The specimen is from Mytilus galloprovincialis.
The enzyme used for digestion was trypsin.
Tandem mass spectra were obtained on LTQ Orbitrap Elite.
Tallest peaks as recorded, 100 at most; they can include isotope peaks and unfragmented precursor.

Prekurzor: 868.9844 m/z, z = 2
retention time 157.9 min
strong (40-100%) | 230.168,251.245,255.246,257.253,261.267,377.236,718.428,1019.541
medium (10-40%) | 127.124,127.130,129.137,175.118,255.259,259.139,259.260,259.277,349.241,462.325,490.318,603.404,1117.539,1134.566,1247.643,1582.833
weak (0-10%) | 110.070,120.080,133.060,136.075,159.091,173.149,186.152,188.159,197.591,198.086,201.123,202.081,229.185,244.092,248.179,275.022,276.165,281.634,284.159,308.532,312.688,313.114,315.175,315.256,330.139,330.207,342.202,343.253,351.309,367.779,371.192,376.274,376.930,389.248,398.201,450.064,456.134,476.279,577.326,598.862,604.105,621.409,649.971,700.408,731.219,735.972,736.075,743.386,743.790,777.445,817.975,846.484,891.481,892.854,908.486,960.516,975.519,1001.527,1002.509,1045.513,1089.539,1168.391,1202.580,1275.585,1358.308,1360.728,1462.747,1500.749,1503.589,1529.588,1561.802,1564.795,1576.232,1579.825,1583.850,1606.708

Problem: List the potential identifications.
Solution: [+229.1629]-FILN[+0.9840]QNSLTSLTR (confident, 99%)

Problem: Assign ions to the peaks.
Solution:
120.080 imm. F
127.124 reporter
127.130 reporter
129.137 reporter
175.118 y1
230.168 whole tag
259.139 y2-17
276.165 y2
330.139 internal QNS
342.202 internal ILN[+0.9840]
349.241 a1
377.236 b1
389.248 y3
462.325 a2
476.279 y4
490.318 b2
577.326 y5
603.404 b3
718.428 b4
777.445 y7
846.484 b5
891.481 y8
1001.527 y9-18
1002.509 y9-17
1019.541 y9
1117.539 y10-17
1134.566 y10
1247.643 y11
1360.728 y12

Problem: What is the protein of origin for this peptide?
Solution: EF-hand domain-containing protein (MGAL_10B079680, A0A8B6CJY1), residues 352 to 364.